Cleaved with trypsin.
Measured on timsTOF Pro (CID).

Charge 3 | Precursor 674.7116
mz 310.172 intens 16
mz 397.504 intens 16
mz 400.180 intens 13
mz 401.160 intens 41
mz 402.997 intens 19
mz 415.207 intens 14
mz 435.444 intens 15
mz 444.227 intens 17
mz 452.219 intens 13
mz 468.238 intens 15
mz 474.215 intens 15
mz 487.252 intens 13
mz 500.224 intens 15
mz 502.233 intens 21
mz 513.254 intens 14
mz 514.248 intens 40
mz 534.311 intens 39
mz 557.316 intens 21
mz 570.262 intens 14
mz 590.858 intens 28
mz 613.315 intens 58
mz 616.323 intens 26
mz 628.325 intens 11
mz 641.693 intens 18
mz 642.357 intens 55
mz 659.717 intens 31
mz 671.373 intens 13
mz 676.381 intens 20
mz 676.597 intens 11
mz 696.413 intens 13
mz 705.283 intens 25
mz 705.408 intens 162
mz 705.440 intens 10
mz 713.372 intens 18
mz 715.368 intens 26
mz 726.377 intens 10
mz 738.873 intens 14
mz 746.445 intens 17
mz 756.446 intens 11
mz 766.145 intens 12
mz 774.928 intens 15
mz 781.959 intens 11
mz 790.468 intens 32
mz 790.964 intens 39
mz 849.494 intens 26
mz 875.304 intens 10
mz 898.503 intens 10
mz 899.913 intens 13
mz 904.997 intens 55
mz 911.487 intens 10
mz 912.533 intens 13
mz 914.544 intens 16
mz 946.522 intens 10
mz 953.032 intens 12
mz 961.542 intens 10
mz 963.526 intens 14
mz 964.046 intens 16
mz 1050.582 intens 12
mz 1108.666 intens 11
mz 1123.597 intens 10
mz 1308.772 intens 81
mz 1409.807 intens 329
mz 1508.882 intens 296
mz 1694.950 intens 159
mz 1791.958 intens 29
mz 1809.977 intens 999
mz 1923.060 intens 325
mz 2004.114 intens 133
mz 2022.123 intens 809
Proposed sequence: VLDN(+0.98)AVTQIRPLQQQGIK (20%) / VLDNAVTQIRPLQQQGIK isolated at M+1 (10%)
The 1 Da shift has two readings: isotope or deamidation.
Precursor neutral mass: 2021.113 Da
Peaks accounted for under the best match: b3-18 (310.172) | b5 (514.248) | y9^2 (534.311) | y10^2 (590.858) | b6 (613.315) | y17^3 (641.693) | y12-18^2 (696.413) | y12^2 (705.408) | y14-17^2 (781.959) | y14^2 (790.468) | y14^2 isotope (790.964) | y17-18^2 (953.032) | y11 (1308.772) | y12 (1409.807) | y13 (1508.882) | y15 (1694.950) | y16-18 (1791.958) | y16 (1809.977) | y17 (1923.060) | parent (2022.123)